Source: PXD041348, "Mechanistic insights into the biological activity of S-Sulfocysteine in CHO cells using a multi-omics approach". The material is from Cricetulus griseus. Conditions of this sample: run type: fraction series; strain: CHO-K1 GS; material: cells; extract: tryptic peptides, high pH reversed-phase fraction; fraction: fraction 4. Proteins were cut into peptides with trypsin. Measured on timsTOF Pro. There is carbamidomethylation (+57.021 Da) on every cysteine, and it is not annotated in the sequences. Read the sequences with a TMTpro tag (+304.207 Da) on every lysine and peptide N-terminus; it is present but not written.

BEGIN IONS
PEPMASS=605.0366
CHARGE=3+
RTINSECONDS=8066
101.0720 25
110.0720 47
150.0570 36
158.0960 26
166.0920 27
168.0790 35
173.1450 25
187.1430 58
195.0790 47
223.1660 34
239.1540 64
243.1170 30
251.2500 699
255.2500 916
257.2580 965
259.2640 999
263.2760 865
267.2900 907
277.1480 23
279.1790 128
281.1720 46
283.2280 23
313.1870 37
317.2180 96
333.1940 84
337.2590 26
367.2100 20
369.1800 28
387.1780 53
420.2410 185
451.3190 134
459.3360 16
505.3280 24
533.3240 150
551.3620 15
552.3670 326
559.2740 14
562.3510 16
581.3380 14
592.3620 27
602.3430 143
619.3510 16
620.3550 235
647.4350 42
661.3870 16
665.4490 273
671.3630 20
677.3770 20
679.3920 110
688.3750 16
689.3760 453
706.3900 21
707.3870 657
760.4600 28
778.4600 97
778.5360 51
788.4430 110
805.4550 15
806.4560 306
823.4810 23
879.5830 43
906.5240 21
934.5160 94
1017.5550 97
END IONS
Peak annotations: {"451.3190": "y1", "552.3670": "y2", "665.4490": "y3", "778.5360": "y4", "879.5830": "y5", "420.2410": "b1", "533.3240": "b2", "620.3550": "b3", "707.3870": "b4", "806.4560": "b5", "934.5160": "b6", "647.4350": "y3-H2O", "602.3430": "b3-H2O", "689.3760": "b4-H2O", "788.4430": "b5-H2O", "1017.5550": "b7-H2O", "505.3280": "a2", "592.3620": "a3", "679.3920": "a4", "778.4600": "a5", "906.5240": "a6", "101.0720": "immonium Q"}
ID: DLSSVQTLLTK
Estimated confidence: very strong, 99%
Chemical formula: C68[13C]14H143N15[15N]4O25; Theoretical neutral mass: 1812.0854 Da; Residues the ladder does not order: none